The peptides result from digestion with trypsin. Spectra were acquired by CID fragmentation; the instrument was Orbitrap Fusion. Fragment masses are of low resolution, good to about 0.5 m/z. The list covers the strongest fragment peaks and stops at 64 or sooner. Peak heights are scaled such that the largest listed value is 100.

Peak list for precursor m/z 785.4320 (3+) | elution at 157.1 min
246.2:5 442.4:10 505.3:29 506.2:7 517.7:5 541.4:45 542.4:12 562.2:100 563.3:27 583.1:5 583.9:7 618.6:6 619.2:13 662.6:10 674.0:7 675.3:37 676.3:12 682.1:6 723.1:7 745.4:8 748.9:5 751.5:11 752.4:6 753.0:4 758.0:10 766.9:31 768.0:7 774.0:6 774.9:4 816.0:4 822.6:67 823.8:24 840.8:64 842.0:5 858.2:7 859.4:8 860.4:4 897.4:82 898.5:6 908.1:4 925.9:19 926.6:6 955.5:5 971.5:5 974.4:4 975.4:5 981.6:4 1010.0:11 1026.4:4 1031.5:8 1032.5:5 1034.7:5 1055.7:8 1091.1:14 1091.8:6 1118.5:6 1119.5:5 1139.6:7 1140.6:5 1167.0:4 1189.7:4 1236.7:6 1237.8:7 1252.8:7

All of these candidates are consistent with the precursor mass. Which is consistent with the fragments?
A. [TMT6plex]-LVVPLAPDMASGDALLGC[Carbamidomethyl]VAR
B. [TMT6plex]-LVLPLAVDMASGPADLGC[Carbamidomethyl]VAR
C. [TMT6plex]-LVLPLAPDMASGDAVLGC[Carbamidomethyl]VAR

The answer is A.

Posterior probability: 99%
Fragment matches: 246.2 = y2+; 505.3 = y4+; 562.2 = y5+; 675.3 = y6+; 1031.5 = y10+; 1118.5 = y11+; 1189.7 = y12+; 766.9 = y15++; 442.4 = b2+; 541.4 = b3+; 751.5 = b5+; 822.6 = b6+; 1034.7 = b8+; 1236.7 = b10+; 619.2 = b10++; 662.6 = b11++; 840.8 = b15++; 897.4 = b16++; 925.9 = b17++; 758.0 = y15-H2O++; 859.4 = y8+ or y17++; 506.2 = y4+ iso1; 542.4 = b3+ iso1; 563.3 = y5+ iso1; 676.3 = y6+ iso1; 752.4 = b5+ iso1; 1032.5 = y10+ iso1; 1119.5 = y11+ iso1